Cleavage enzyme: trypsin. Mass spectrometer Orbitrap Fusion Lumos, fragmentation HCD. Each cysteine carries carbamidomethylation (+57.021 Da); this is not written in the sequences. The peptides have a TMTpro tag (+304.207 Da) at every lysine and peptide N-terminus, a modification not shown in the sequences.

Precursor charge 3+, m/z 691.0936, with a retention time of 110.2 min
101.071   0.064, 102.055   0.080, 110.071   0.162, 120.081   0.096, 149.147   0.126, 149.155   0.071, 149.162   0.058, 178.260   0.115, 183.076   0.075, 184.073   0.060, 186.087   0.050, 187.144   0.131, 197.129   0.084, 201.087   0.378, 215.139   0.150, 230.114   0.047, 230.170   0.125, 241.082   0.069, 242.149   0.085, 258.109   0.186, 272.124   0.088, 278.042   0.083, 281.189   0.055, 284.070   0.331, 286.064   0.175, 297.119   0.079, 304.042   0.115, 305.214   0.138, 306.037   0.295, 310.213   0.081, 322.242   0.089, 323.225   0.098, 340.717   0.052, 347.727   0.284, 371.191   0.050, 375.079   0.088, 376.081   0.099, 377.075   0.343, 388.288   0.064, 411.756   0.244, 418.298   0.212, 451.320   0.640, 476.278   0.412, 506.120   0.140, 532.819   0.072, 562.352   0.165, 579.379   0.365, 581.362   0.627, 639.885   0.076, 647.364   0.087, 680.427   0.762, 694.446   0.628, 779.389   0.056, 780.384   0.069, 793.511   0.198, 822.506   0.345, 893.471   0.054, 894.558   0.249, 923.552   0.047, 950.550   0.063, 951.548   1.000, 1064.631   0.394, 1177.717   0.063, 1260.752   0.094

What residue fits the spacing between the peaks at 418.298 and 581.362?
The observed gap, 163.064, agrees with the residue mass of tyrosine (Y), 163.063.

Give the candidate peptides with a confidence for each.
LYLQELITITQK (0.99)

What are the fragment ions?
immonium Q at 101.071; immonium E at 102.055; int. IT-CO at 187.144; int. IT-H2O at 197.129; int. IT at 215.139; int. TQ at 230.114; int. LQ at 242.149; int. QE at 258.109; cleaved tag at 305.214; y3++ at 340.717; int. LQE at 371.191; b1+ at 418.298; y1+ at 451.320; y2-NH3+ at 562.352; y2+ at 579.379; b2+ at 581.362; y3+ at 680.427; b3+ at 694.446; y4+ at 793.511; b4+ at 822.506; y5+ at 894.558; a5+ at 923.552; b5+ at 951.548; b6+ at 1064.631; b7+ at 1177.717; b8-H2O+ at 1260.752

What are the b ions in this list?
b1, b2, b3, b4, b5, b6 and b7.

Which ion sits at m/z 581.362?
Peak m/z 581.362 -> b2+: the first 2 residues (LY), charge 1+.

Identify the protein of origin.
Proteasome adapter and scaffold protein ECM29 (Ecpas, Q6PDI5), residues 1518 to 1529.

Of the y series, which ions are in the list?
y1, y2, y3, y4 and y5.